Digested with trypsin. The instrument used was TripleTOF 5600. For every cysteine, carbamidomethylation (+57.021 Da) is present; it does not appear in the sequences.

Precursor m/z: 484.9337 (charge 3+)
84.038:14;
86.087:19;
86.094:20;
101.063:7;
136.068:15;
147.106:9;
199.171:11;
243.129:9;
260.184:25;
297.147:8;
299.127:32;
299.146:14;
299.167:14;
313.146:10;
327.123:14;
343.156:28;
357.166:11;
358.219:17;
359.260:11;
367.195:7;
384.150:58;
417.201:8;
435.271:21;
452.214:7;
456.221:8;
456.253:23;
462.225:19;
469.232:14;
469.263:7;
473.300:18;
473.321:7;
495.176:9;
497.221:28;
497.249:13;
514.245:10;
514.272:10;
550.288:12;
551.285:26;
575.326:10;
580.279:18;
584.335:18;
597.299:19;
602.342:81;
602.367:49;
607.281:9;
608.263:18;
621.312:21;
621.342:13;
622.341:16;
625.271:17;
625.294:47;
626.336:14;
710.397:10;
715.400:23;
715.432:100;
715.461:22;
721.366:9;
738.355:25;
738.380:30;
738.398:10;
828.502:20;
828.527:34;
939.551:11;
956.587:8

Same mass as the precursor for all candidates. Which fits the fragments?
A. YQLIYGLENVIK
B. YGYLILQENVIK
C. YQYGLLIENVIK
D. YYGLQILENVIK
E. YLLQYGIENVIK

Option: D; peptide: YYGLQILENVIK.

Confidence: very high, 99%
Matched peaks:
359.260,y3
473.300,y4
602.342,y5
715.432,y6
358.219,y6++
828.527,y7
956.587,y8
384.150,b3
497.249,b4
625.294,b5
738.380,b6
584.335,y5-H2O
939.551,y8-NH3
607.281,b5-H2O
608.263,b5-NH3
721.366,b6-NH3
597.299,a5
299.167,int(GLQ)
86.094,L/I immonium